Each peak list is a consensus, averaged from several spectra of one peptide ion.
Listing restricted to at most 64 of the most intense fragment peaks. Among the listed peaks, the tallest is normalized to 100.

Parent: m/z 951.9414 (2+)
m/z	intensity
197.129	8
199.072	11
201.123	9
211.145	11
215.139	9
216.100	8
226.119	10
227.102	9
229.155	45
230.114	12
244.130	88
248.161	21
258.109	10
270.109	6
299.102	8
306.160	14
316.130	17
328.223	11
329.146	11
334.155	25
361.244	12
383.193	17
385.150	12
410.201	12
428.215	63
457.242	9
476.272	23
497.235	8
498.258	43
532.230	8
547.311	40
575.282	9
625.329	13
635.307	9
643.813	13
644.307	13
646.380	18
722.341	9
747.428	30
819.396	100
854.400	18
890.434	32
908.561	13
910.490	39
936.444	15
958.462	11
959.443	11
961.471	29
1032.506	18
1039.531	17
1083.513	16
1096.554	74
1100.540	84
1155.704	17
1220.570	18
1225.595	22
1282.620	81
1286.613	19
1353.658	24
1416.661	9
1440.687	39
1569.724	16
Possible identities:
- FWESAGEGEYTVADITK, firm
Modifications: none; Elemental formula: C86H123N19O30; Matched intensity: 36%; Protein: Chaperone protein HtpG (htpG, P0A6Z3); Protein positions: 153-169; Order not fixed by the main ion series: F1-W2, T16-K17
Interpreted peaks: y2 at 248.161 | y3 at 361.244 | y4 at 476.272 | y5 at 547.311 | y6 at 646.380 | y7 at 747.428 | y8 at 910.490 | y9 at 1039.531 | y10 at 1096.554 | y11 at 1225.595 | y12 at 1282.620 | y13 at 1353.658 | y14 at 1440.687 | y15 at 1569.724 | b2 at 334.155 | a2 at 306.160 | internal SAG at 216.100 | internal AGE at 258.109

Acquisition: Sample source (organism): Escherichia coli. Fragmentation technique: HCD.